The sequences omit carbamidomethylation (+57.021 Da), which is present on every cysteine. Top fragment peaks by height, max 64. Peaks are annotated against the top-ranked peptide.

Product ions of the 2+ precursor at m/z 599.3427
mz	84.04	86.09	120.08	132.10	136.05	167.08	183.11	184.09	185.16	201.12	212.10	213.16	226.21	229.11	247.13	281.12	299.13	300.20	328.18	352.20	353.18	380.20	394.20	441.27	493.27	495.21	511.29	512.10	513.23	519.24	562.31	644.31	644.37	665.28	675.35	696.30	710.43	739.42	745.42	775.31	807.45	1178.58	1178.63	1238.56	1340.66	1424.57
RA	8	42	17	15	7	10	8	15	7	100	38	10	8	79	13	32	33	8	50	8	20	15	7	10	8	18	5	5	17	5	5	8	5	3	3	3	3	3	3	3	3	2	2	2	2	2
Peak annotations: 132.10 -> y1; 185.16 -> IV-CO internal; 201.12 -> a2; 212.10 -> PN internal; 213.16 -> IV internal; 229.11 -> b2; 247.13 -> y2; 281.12 -> PNS-H2O internal; 299.13 -> PNS internal; 300.20 -> a3; 328.18 -> b3; 441.27 -> b4; 644.31 -> y6; 739.42 -> y7-H2O
Ranked matches:
#1 DIVILPNSVDL: very high, 99%
Modifications: none | Molecular formula: C54H92N12O18 | Explained intensity: 61% | Bonds covered: 6 of 10 | Measured neutral mass: 1196.671 Da

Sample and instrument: Proteins were cut into peptides with trypsin.